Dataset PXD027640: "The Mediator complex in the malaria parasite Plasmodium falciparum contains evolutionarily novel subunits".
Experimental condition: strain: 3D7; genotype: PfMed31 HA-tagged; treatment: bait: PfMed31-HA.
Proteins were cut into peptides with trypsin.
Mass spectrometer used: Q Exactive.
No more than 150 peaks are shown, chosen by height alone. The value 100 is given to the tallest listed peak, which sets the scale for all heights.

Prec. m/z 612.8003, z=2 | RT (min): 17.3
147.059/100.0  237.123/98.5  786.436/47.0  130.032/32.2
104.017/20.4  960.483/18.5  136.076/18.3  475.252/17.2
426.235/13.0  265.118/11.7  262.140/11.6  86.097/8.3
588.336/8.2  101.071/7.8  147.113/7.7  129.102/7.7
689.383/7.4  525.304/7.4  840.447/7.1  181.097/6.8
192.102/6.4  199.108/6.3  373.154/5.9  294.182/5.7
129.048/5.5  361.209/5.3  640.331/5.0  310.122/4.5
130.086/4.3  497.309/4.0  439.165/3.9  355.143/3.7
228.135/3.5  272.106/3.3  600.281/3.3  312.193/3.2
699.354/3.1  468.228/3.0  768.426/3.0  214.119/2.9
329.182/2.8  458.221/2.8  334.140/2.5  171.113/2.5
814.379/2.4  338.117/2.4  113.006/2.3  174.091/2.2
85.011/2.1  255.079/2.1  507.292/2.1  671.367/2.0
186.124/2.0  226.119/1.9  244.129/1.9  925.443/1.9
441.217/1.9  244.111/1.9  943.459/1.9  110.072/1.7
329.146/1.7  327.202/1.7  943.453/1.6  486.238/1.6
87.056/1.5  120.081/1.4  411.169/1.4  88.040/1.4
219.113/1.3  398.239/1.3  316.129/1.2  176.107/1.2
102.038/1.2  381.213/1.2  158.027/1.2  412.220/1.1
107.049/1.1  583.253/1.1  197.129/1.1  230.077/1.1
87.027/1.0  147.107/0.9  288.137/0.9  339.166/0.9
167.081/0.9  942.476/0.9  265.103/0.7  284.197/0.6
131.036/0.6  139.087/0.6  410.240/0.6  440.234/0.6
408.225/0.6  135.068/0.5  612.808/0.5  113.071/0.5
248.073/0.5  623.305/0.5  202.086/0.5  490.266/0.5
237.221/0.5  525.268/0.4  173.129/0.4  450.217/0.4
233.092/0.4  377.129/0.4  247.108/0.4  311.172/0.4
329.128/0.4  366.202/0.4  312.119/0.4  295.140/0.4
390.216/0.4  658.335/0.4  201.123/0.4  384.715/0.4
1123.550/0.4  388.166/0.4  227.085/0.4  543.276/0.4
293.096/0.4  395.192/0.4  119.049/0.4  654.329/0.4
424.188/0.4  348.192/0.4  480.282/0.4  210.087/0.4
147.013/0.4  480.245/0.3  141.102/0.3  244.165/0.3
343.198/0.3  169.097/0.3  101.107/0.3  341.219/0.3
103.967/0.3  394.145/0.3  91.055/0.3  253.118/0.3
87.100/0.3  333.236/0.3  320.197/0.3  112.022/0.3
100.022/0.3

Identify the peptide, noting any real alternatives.
TYC(pam)PTINVDK (confidence 90%)

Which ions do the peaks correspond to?
147.113: y1 | 262.140: y2 | 361.209: y3 | 475.252: y4 | 588.336: y5 | 689.383: y6 | 786.436: y7 | 960.483: y8 | 1123.550: y9 | 265.118: b2 | 439.165: b3 | 129.102: y1-18 | 130.086: y1-17 | 244.129: y2-18 | 343.198: y3-18 | 458.221: y4-17 | 671.367: y6-18 | 768.426: y7-18 | 384.715: y7-18^2 | 942.476: y8-18 | 943.453: y8-17 | 247.108: b2-18 | 237.123: a2 | 411.169: a3 | 171.113: int(PT-28) | 181.097: int(PT-18) | 186.124: int(NV-28) | 199.108: int(PT) | 214.119: int(NV) | 228.135: int(IN) | 244.111: int(C(pam)P-28) | 272.106: int(C(pam)P) | 294.182: int(PTI-18) | 310.122: int(YC(pam)-28) | 311.172: int(TIN-18) | 312.193: int(PTI) | 327.202: int(INV) | 329.146: int(NVD) | 329.182: int(TIN) | 338.117: int(YC(pam)) | 355.143: int(C(pam)PT-18) | 373.154: int(C(pam)PT) | 426.235: int(PTIN) | 486.238: int(C(pam)PTI) | 525.304: int(PTINV) | 640.331: int(PTINVD) | 86.097: imm L/I | 87.056: imm N | 88.040: imm D | 101.107: imm K | 136.076: imm Y | 87.100: imm L/I+i

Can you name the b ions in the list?
b2 and b3.

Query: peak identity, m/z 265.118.
m/z 265.118 is due to b2, that is, the first 2 residues (TY), charge 1+.

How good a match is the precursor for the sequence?
Error in ppm: +0.3 (calculated m/z 612.8001).

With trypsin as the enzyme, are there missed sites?
No site was missed.